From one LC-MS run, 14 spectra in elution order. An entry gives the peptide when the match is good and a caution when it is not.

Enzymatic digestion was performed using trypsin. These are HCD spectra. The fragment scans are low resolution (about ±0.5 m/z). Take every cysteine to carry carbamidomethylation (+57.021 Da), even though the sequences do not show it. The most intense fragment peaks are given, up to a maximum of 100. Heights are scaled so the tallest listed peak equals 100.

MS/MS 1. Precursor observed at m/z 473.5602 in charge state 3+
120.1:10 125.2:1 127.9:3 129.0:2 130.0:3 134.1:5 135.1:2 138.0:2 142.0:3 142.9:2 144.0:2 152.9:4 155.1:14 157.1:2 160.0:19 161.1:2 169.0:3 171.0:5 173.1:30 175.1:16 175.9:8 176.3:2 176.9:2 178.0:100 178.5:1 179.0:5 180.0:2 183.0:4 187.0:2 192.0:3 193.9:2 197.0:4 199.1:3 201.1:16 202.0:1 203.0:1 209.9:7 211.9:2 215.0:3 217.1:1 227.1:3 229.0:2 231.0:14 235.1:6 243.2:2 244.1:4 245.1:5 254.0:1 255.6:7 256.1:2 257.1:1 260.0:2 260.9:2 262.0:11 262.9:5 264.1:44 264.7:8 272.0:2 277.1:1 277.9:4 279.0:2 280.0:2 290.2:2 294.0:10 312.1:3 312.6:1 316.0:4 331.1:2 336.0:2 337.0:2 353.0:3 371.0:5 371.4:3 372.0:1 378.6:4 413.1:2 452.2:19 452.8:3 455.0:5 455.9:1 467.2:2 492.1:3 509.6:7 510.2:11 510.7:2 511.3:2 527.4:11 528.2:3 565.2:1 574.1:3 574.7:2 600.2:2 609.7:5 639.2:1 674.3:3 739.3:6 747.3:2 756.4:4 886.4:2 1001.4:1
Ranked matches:
- AEAEDFGGDPVRR	99%
What each peak is: 120.1 is Imm-F, 173.1 is a2, 175.1 is y1, 183.0 is b2-18, 201.1 is b2, 244.1 is a3, 264.1 is y4(2+), 331.1 is y2, 452.2 is y8(2+), 510.2 is y9(2+) or y4-17, 527.4 is y4, 528.2 is y4 iso1, 756.4 is y7

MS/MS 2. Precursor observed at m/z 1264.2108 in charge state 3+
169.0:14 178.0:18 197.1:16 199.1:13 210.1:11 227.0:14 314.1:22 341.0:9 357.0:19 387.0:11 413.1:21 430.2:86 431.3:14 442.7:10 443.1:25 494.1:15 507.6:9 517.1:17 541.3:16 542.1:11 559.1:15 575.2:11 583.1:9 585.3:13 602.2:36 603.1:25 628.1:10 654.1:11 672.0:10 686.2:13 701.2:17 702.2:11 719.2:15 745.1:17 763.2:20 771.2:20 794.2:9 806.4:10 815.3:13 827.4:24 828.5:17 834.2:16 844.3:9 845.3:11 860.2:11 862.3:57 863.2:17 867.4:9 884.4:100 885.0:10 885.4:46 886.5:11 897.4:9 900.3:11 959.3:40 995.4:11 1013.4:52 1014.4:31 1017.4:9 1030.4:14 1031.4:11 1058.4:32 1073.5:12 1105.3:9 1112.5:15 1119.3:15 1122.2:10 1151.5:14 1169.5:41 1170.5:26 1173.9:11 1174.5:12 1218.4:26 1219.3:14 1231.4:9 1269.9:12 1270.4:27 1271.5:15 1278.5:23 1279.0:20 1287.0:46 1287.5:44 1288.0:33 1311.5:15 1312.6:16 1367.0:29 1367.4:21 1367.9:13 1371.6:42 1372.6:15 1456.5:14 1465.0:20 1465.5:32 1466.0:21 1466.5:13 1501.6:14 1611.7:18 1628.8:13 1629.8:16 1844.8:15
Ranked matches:
- VPTDECCPVCPEGQESTTDQETTGVEGPKGDTGPR	99%
What each peak is: 169.0 is a2, 197.1 is b2, 413.1 is b4, 430.2 is y4, 431.3 is y4 iso1, 442.7 is y9(2+), 585.3 is y6-17 or y12(2+), 602.2 is y6, 827.4 is y8, 844.3 is b7-18, 862.3 is b7, 863.2 is b7 iso1, 867.4 is y9-17, 884.4 is y9, 959.3 is b8, 1013.4 is y10, 1014.4 is y10 iso1, 1017.4 is y20(2+), 1030.4 is a9 or y29(3+), 1058.4 is b9, 1112.5 is y11, 1169.5 is y12, 1170.5 is y12 iso1, 1174.5 is y23(2+), 1218.4 is b10, 1219.3 is b10 iso1, 1287.0 is y25(2+), 1311.5 is b23(2+), 1367.0 is y26(2+), 1371.6 is y14, 1372.6 is y14 iso1, 1465.5 is y28(2+), 1501.6 is b13, 1611.7 is y16-17, 1628.8 is y16, 1844.8 is y18

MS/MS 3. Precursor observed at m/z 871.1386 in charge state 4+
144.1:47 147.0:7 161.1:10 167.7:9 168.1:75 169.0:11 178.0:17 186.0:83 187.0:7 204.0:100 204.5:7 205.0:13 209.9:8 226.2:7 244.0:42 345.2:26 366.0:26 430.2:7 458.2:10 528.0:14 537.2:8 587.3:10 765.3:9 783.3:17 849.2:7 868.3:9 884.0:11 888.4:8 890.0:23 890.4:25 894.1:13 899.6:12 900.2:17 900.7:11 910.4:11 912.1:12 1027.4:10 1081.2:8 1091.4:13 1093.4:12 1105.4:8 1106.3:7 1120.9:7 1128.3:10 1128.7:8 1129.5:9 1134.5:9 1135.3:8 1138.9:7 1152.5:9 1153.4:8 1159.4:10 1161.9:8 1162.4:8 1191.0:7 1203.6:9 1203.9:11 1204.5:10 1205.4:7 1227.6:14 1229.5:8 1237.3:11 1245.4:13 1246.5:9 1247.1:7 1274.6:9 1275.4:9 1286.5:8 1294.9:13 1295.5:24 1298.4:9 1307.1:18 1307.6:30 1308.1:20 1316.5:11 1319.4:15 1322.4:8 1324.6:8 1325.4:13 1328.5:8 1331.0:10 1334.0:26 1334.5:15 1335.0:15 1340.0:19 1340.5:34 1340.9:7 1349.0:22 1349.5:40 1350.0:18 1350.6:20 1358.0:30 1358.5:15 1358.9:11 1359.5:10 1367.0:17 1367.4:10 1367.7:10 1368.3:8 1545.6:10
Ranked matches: not identified

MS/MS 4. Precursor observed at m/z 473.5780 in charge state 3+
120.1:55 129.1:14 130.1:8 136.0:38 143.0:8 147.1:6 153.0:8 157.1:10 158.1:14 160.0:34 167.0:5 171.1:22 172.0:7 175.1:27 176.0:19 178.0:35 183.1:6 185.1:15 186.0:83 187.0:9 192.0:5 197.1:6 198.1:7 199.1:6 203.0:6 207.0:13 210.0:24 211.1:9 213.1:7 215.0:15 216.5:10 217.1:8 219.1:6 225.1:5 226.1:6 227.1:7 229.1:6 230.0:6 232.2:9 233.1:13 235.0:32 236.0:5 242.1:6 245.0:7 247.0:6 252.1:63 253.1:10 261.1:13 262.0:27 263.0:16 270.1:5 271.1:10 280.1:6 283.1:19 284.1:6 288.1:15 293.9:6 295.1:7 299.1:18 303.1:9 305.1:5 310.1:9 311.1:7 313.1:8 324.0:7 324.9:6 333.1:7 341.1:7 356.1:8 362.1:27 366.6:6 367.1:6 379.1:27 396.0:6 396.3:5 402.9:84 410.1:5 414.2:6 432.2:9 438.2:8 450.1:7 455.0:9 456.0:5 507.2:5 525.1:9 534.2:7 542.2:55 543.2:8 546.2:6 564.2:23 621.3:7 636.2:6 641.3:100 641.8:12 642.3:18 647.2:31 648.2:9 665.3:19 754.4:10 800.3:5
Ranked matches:
- HNPTNTIVYFGR	99%
What each peak is: 120.1 is Imm-F, 136.0 is Imm-Y, 157.1 is y1-18, 158.1 is y1-17, 175.1 is y1, 232.2 is y2, 235.0 is b2-17, 252.1 is b2, 333.1 is b6(2+), 362.1 is y3-17, 379.1 is y3, 432.2 is b4-18, 450.1 is b4, 542.2 is y4, 543.2 is y4 iso1, 546.2 is b5-18, 564.2 is b5, 641.3 is y5, 641.8 is y11(2+), 647.2 is b6-18, 648.2 is b6-18 iso1, 665.3 is b6, 754.4 is y6

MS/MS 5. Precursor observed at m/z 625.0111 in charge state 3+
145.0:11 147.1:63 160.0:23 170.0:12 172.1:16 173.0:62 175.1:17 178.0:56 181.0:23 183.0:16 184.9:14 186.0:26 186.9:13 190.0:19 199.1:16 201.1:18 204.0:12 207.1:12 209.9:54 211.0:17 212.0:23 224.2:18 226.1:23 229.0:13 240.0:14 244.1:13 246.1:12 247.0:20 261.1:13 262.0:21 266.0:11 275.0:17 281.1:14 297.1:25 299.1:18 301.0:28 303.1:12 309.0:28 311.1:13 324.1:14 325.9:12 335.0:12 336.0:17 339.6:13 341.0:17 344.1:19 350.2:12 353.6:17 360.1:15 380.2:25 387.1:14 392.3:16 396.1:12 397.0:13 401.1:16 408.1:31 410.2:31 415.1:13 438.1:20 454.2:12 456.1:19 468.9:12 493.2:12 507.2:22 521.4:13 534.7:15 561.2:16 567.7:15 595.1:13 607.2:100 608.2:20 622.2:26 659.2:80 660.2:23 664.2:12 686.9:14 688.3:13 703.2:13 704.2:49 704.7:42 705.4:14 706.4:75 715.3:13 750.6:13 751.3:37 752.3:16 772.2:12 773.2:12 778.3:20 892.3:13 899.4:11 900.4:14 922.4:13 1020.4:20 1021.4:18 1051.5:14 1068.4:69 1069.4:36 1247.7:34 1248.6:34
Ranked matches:
- GKIPPNVVPAKIPEGGDGQ	99%
What each peak is: 147.1 is y1, 186.0 is b2 or y2-18, 204.0 is y2, 299.1 is b3, 301.0 is y3-18, 353.6 is b7(2+), 396.1 is b4, 415.1 is y5-18, 493.2 is b5, 534.7 is y11(2+), 607.2 is b6, 608.2 is b6 iso1, 659.2 is y7, 660.2 is y7 iso1, 688.3 is b7-18, 706.4 is b7, 772.2 is y8, 900.4 is y9, 1068.4 is y11, 1069.4 is y11 iso1

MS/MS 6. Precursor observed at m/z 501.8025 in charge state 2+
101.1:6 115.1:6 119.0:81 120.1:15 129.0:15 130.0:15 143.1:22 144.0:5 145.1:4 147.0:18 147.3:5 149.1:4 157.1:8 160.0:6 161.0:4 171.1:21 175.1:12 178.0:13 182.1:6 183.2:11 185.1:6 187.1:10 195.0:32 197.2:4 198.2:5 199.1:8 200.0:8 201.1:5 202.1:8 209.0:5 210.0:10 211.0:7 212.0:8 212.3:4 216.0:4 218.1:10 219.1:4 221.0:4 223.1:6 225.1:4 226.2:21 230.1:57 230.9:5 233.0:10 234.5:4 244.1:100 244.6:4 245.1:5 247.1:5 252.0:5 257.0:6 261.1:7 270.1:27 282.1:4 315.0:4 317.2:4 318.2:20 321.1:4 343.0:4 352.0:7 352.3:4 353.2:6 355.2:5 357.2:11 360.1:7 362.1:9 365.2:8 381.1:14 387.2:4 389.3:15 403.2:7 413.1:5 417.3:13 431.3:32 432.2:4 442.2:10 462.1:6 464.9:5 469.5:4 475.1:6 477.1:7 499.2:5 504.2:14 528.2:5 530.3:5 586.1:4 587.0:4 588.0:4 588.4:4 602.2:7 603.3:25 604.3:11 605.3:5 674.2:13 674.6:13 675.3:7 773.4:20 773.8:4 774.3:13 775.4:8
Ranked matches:
- TQVAVFLPK	99%
What each peak is: 120.1 is Imm-F, 129.0 is y1-18, 130.0 is y1-17, 147.0 is y1, 202.1 is a2, 212.0 is b2-18, 226.2 is y2-18, 230.1 is b2, 244.1 is y2, 357.2 is y3, 499.2 is b5, 504.2 is y4, 603.3 is y5, 604.3 is y5 iso1, 674.2 is y6, 773.4 is y7

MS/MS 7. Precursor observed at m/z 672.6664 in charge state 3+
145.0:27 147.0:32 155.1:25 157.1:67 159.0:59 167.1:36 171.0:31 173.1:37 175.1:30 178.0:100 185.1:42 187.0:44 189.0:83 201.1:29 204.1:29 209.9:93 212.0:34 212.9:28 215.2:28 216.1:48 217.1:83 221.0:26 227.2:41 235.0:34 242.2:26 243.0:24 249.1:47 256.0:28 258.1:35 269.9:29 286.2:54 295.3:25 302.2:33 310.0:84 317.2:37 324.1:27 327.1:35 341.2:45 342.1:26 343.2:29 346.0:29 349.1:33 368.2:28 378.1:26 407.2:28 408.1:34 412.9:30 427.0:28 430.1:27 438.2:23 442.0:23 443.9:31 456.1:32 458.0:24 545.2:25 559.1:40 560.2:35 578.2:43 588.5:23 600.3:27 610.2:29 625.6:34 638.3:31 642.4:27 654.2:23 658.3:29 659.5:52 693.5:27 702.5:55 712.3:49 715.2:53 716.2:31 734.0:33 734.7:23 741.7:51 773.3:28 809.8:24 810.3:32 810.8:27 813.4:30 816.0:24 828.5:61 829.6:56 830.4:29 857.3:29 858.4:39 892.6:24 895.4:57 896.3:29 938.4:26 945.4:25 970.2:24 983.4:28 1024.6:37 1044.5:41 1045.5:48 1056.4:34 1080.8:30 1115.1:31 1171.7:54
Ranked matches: unknown

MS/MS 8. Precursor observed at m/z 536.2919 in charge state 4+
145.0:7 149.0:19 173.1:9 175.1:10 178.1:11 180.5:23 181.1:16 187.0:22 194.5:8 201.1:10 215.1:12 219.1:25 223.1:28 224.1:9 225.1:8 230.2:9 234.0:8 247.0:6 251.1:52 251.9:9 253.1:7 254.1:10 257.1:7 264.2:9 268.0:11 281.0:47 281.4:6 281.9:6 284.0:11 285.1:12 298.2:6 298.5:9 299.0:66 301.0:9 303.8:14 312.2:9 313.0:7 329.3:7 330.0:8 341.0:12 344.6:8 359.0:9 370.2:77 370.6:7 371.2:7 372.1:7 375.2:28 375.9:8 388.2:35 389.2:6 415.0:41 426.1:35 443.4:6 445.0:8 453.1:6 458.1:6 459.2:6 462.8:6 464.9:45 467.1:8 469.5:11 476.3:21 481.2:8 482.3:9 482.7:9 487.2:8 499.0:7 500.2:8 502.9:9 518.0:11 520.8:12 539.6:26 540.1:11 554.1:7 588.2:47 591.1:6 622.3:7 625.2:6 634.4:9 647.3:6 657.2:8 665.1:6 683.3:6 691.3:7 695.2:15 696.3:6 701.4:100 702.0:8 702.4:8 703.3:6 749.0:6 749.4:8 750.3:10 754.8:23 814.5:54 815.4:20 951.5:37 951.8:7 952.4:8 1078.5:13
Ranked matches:
- HLHFVDVDDLHIITQALR	99%
What each peak is: 175.1 is y1, 194.5 is b3(2+), 223.1 is a2, 251.1 is b2, 268.0 is b4(2+), 370.2 is b3-18, 375.2 is b6(2+), 388.2 is b3, 389.2 is b3 iso1, 476.3 is y8(2+), 482.3 is b8(2+), 487.2 is y4, 539.6 is b9(2+), 588.2 is y5, 634.4 is b5, 701.4 is y6, 749.4 is b6, 754.8 is y13(2+), 814.5 is y7, 815.4 is y7 iso1, 951.5 is y8, 1078.5 is b9

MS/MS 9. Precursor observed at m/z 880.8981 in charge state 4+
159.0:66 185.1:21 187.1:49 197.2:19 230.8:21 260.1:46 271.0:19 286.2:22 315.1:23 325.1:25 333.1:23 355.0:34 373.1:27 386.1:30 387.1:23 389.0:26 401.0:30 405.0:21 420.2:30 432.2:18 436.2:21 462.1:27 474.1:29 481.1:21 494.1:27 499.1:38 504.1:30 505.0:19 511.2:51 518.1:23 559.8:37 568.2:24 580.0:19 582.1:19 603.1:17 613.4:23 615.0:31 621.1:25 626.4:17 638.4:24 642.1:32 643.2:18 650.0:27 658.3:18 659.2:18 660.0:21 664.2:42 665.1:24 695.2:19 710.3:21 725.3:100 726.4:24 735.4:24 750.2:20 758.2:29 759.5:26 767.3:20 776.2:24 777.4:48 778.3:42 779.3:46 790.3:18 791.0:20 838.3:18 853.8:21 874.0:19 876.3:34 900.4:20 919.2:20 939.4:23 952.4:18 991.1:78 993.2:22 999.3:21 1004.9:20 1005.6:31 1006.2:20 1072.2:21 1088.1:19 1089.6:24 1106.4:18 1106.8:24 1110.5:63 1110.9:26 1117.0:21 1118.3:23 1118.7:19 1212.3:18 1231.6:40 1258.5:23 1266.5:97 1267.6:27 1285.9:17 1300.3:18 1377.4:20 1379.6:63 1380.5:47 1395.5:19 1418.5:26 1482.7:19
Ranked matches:
- DVWKPVPCQICVCDNGNVLCDDVICDELK	99%
What each peak is: 159.0 is Imm-W, 187.1 is a2, 260.1 is y2, 373.1 is a3, 389.0 is y3, 401.0 is b3, 504.1 is y4, 511.2 is b4-18, 626.4 is b5, 664.2 is y5, 665.1 is y5 iso1, 725.3 is b6, 726.4 is b6 iso1, 777.4 is y6, 876.3 is y7, 991.1 is y8, 1106.4 is y9, 1110.5 is b9, 1266.5 is y10, 1267.6 is y10 iso1, 1379.6 is y11, 1380.5 is y11 iso1, 1482.7 is b12

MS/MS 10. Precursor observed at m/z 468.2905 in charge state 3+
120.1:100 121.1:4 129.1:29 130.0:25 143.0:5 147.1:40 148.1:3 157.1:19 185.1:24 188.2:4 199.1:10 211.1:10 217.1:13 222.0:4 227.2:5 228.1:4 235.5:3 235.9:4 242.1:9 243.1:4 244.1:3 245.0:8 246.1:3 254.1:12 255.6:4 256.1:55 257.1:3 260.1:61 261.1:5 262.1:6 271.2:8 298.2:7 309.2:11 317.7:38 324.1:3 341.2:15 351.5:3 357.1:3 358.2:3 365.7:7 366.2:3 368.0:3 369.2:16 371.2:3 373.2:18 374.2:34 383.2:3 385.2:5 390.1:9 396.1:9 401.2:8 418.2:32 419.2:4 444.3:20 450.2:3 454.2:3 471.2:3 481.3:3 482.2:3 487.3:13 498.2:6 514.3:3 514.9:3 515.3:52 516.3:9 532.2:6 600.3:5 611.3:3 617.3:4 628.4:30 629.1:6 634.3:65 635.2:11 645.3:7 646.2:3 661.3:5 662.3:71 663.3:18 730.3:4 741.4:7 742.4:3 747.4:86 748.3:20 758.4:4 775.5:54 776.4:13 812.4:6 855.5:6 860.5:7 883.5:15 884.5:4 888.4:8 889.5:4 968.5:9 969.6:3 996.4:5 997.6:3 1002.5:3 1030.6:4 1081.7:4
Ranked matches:
- FNRPFLIAAILK	99%
What each peak is: 120.1 is Imm-F, 129.1 is y1-18, 147.1 is y1, 242.1 is y2-18, 245.0 is b2-17, 260.1 is y2, 262.1 is b2, 371.2 is y7(2+), 373.2 is y3, 390.1 is a3, 401.2 is b3-17, 418.2 is b3, 419.2 is b3 iso1, 444.3 is y4, 487.3 is a4, 515.3 is y5, 516.3 is y5 iso1, 628.4 is y6 or y11(2+), 634.3 is a5, 645.3 is b5-17, 646.2 is b5-17 iso1, 662.3 is b5, 663.3 is b5 iso1, 741.4 is y7, 742.4 is y7 iso1, 775.5 is b6, 776.4 is b6 iso1, 888.4 is b7 or y8, 968.5 is y9-17, 969.6 is y9-17 iso1, 1030.6 is b9

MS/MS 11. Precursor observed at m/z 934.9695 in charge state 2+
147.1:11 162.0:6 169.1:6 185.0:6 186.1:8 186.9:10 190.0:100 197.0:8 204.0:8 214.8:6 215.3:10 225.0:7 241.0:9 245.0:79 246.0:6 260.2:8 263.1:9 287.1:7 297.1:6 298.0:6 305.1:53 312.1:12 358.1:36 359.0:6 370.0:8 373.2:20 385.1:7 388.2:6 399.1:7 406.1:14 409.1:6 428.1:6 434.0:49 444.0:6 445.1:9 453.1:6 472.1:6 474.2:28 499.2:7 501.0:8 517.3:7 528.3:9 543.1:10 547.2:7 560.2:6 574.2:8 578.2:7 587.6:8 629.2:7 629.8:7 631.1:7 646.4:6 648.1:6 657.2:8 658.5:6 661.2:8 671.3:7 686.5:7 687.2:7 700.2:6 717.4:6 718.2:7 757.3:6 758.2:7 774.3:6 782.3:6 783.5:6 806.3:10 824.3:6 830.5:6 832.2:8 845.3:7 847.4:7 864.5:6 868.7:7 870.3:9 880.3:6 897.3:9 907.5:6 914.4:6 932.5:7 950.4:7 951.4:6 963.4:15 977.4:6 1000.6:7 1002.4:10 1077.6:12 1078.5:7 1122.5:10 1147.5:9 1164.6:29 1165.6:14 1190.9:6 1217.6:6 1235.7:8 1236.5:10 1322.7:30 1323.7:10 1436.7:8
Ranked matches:
- (ac)-M(ox)DELSASNGTFALTLLK	99%
What each peak is: 147.1 is y1, 162.0 is a1, 190.0 is b1, 260.2 is y2, 287.1 is b2-18, 305.1 is b2, 373.2 is y3, 406.1 is a3, 434.0 is b3, 474.2 is y4, 547.2 is b4, 658.5 is y6, 687.2 is b6-18, 774.3 is b7-18, 963.4 is y9 or b9, 1077.6 is y10, 1078.5 is y10 iso1, 1147.5 is y11-17, 1164.6 is y11, 1165.6 is y11 iso1, 1217.6 is y12-18, 1235.7 is y12, 1322.7 is y13, 1323.7 is y13 iso1

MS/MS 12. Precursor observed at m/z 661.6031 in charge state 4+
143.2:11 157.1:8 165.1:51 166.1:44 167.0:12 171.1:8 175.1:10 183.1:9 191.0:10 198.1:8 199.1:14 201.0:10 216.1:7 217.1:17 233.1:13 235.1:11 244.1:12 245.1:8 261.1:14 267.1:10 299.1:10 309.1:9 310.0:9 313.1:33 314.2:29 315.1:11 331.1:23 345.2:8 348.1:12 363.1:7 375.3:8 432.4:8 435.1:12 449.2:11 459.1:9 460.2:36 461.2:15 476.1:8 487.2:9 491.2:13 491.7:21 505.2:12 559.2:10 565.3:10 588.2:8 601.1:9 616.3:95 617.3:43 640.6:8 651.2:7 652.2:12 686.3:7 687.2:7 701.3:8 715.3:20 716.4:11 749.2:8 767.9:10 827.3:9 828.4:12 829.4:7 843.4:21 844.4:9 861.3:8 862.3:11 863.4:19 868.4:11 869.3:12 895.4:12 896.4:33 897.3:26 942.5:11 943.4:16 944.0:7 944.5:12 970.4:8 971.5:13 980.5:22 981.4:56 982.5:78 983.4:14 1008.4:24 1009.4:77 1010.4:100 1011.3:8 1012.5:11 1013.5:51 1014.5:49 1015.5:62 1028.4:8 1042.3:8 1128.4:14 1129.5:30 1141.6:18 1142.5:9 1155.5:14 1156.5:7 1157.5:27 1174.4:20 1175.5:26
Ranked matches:
- GIQSFLLSIYNEHGIQQVGVEVGR	99%
What each peak is: 171.1 is b2, 175.1 is y1, 299.1 is b3, 313.1 is y3-18, 331.1 is y3, 460.2 is y4, 461.2 is y4 iso1, 505.2 is a5, 559.2 is y5, 616.3 is y6, 617.3 is y6 iso1, 715.3 is y7, 716.4 is y7 iso1, 843.4 is y8, 844.4 is y8 iso1, 942.5 is b9-17, 943.4 is y17(2+), 971.5 is y9, 1129.5 is y20(2+), 1141.6 is y11, 1142.5 is y11 iso1, 1157.5 is b21(2+)

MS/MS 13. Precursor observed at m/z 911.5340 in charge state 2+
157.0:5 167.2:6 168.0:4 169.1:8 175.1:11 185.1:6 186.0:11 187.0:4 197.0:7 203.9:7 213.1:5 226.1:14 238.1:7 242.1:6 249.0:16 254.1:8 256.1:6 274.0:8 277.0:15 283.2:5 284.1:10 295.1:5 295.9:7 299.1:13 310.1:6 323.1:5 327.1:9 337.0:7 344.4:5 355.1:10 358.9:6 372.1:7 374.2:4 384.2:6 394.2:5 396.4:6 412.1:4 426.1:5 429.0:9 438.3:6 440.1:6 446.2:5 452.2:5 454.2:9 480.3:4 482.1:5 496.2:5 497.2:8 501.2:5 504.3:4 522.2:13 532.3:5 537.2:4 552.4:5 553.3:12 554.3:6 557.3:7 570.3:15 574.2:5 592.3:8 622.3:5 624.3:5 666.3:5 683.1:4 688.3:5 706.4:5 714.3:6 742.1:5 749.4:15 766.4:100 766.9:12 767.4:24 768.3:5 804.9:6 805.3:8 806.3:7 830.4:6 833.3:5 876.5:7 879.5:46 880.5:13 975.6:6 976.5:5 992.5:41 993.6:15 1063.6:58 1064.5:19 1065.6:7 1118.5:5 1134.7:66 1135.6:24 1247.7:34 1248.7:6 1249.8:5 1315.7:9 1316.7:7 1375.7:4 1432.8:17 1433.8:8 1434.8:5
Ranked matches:
- EFLGQLAALLPVGPGALR	99%
What each peak is: 157.0 is y1-18, 175.1 is y1, 249.0 is a2, 277.0 is b2, 372.1 is b3-18, 429.0 is b4-18, 496.2 is y5-17, 532.3 is y11(2+), 552.4 is y6-18, 553.3 is y6-17, 557.3 is b5-18, 570.3 is y6, 688.3 is b6, 749.4 is y8-17, 766.4 is y8, 830.4 is b8, 879.5 is y9, 880.5 is y9 iso1, 975.6 is y10-17, 976.5 is y10-17 iso1, 992.5 is y10, 993.6 is y10 iso1, 1063.6 is y11, 1064.5 is y11 iso1, 1134.7 is y12, 1247.7 is y13, 1248.7 is y13 iso1, 1432.8 is y15, 1433.8 is y15 iso1

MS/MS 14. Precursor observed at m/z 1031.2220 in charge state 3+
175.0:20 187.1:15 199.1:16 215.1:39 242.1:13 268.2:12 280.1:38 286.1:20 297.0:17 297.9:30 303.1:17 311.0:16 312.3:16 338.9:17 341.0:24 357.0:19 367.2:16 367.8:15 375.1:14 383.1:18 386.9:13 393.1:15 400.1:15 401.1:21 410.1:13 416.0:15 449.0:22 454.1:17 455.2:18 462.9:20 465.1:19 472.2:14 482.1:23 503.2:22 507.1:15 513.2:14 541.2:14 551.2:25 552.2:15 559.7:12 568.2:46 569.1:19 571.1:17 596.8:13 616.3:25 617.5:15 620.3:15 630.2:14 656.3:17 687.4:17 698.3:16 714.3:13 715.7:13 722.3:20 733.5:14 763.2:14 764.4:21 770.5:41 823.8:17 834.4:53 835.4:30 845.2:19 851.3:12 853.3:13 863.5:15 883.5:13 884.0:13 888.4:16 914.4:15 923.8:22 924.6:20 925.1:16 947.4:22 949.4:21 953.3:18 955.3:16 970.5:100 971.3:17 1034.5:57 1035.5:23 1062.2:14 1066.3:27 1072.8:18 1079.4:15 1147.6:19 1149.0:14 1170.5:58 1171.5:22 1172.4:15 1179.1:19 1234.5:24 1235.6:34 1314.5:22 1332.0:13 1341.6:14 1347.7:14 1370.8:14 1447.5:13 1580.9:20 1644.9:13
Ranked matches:
- TLAAAAPDQNIFFSPLSISLSLAM(ox)LSLGAR	99%
What each peak is: 175.0 is y1, 187.1 is a2, 215.1 is b2, 303.1 is y3, 416.0 is y4, 503.2 is y5, 568.2 is a7, 616.3 is y6, 763.2 is y7, 834.4 is y8, 835.4 is y8 iso1, 947.4 is y9, 953.3 is b10, 1034.5 is y10, 1035.5 is y10 iso1, 1147.6 is y11, 1234.5 is y12, 1347.7 is y13, 1447.5 is b14, 1644.9 is y16